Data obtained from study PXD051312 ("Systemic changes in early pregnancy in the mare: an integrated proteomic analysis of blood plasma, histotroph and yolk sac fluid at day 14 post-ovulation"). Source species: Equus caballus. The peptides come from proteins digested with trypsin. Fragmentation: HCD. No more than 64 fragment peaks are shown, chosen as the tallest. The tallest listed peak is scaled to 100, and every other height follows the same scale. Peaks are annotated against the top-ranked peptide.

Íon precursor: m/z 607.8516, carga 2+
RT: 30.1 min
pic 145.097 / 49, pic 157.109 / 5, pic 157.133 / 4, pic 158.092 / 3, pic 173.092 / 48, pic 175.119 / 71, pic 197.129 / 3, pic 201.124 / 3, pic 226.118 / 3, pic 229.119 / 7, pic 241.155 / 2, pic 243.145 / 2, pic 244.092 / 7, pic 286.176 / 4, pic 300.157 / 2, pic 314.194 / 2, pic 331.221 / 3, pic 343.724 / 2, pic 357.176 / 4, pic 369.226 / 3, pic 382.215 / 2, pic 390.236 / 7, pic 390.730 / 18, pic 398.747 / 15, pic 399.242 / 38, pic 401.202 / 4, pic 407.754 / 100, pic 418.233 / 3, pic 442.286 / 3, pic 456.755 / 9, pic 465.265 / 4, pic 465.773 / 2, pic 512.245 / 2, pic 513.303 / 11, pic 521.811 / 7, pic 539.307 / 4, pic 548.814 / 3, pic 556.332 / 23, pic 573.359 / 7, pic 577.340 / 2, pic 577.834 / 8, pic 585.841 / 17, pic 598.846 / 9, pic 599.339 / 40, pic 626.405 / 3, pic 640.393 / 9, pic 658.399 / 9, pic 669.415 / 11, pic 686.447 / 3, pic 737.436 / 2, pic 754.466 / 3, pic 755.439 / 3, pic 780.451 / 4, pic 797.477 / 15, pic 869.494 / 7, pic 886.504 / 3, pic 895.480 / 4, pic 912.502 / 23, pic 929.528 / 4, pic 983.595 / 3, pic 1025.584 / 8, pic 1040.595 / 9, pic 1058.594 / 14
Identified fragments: 145.097 -> a2+; 157.109 -> y1-H2O+; 158.092 -> y1-NH3+; 173.092 -> b2+; 175.119 -> y1+; 201.124 -> int(LD-CO); 229.119 -> int(LD); 243.145 -> int(NK); 244.092 -> int(DQ); 286.176 -> b3+; 300.157 -> int(ALD); 314.194 -> y2-NH3+; 331.221 -> y2+; 343.724 -> y5++; 357.176 -> int(LDQ); 399.242 -> y6-NH3++; 401.202 -> b4+; 407.754 -> y6++; 442.286 -> y3-NH3+; 456.755 -> y7-NH3++; 465.265 -> y7++; 521.811 -> y8++; 548.814 -> y9-NH3++; 556.332 -> y4-NH3+; 573.359 -> y4+; 598.846 -> precursor-H2O++; 599.339 -> precursor-NH3++; 669.415 -> y5-NH3+; 686.447 -> y5+; 797.477 -> y6-NH3+; 912.502 -> y7-NH3+; 929.528 -> y7+; 1025.584 -> y8-NH3+; 1040.595 -> b9+
Candidate: TALDQINKRR
Conf.: confident, 99%
Next best: none
Mods: none
Molecular formula: C50H91N19O16
Theoretical neutral mass: 1213.6891 Da
Precursor error: -0.4 ppm
Intensity explained: 76%
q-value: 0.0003
From protein: Histidine-rich glycoprotein (hrg, A0A915VF08)
Species: Equus caballus
Precursor neutral mass: 1213.689 Da
Residues whose order the peaks leave open: T1-A2, N7-K8